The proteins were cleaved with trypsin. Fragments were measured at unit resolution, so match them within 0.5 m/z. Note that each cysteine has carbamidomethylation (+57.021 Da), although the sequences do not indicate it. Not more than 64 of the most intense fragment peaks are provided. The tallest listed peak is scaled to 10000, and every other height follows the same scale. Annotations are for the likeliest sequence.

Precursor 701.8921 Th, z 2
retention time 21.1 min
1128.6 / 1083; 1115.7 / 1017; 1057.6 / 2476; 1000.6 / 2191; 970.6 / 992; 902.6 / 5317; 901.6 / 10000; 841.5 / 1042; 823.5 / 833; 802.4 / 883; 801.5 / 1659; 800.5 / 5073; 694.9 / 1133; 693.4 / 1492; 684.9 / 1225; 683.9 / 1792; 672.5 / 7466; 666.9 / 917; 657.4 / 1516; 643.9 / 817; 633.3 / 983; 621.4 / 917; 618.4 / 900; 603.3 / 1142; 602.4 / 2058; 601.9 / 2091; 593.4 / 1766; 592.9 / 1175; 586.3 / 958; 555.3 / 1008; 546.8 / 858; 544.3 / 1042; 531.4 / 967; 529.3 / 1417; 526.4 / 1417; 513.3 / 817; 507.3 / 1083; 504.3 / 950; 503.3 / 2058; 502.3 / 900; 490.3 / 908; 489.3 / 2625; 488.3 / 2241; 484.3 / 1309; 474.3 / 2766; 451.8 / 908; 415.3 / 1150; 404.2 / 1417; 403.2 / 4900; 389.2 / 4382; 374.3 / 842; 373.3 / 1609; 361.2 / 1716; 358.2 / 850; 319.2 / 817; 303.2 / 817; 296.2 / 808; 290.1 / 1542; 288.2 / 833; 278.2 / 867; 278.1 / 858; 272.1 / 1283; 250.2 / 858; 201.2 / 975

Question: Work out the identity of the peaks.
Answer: 373.3 y3 +LLK, 488.3 y4 +D, 672.5 y6 +AI, 800.5 y7 +Q, 901.6 y8 +T, 1000.6 y9 +V, 1115.7 y10 +D, 601.9 y11++ +S, 201.2 b2 +LS, 288.2 b3 +S, 403.2 b4 +D, 502.3 b5 +V, 484.3 b5-H2O, 474.3 a5, 404.2 b4 iso1, 801.5 y7 iso1, 902.6 y8 iso1

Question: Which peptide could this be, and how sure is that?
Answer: LSSDVTQAIDLLK
Confidence: confident

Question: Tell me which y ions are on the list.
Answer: y3, y4, y6, y7, y8, y9, y10 and y11.

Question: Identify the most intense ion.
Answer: m/z 901.6 represents y8, namely the last 8 residues (TQAIDLLK), charge 1+.

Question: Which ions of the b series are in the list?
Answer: b2, b3, b4 and b5.

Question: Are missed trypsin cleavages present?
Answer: None were missed.